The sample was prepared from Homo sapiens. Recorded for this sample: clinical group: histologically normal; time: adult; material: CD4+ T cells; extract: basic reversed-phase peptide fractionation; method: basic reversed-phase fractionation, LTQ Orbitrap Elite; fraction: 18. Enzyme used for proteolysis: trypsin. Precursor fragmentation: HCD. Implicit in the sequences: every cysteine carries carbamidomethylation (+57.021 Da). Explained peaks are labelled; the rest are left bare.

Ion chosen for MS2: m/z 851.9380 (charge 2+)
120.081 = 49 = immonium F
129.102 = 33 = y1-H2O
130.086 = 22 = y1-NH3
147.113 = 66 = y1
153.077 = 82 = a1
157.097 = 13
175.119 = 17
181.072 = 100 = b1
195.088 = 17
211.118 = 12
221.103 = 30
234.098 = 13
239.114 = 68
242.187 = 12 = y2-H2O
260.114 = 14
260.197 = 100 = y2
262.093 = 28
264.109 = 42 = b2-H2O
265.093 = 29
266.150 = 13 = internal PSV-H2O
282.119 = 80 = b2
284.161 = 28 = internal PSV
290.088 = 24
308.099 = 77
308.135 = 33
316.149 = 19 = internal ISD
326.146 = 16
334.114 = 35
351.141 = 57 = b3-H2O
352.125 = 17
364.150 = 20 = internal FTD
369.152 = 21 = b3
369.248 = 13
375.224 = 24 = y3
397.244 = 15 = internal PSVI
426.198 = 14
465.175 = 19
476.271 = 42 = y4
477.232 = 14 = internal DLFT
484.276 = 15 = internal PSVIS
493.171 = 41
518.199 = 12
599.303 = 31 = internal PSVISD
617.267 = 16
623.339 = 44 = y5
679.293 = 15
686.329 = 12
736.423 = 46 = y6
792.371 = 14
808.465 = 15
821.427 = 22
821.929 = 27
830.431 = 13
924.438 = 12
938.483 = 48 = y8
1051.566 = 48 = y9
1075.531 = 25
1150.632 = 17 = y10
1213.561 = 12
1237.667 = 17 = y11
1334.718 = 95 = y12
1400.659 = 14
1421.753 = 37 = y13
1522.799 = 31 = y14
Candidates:
1. (carb)-HTSPSVISDLFTDIK, probability 0.99
Bonds covered: 13 of 14 | Source protein: Nesprin-2 (SYNE2, Q8WXH0) | Measured neutral mass: 1701.861 Da